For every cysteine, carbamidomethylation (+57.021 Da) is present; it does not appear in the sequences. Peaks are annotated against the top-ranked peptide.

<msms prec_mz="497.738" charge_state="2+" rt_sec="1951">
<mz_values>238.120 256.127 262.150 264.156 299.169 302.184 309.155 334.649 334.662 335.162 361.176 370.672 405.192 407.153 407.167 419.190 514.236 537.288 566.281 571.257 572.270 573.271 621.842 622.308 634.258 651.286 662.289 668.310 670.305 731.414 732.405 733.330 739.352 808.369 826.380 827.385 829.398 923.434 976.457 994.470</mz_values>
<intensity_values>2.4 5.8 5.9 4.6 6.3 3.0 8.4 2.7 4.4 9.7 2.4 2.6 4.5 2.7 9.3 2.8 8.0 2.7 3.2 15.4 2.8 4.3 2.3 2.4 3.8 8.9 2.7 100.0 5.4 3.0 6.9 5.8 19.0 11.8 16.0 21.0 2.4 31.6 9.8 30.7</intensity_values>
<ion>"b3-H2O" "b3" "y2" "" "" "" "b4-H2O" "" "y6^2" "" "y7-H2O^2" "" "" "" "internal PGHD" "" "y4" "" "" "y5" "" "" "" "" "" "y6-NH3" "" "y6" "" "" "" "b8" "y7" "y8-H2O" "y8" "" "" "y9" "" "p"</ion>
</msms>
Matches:
#1 APSAPGHDSR [almost certain, 99%]
Mods: none
Molecular formula: C40H63N15O15
Calculated mass: 993.4628 Da
Bond coverage: 7 of 9
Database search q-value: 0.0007
Source protein: Cell envelope biogenesis protein OmpA (BKM63_04650, A0A1J7CPQ2)
Location: 101-110
Taxon: Flavobacterium johnsoniae

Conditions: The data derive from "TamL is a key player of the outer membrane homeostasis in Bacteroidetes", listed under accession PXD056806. The sample analysed here came from Flavobacterium johnsoniae. Conditions of this sample: medium: CYE medium. Cleaved with trypsin. The instrument in this experiment was timsTOF Pro.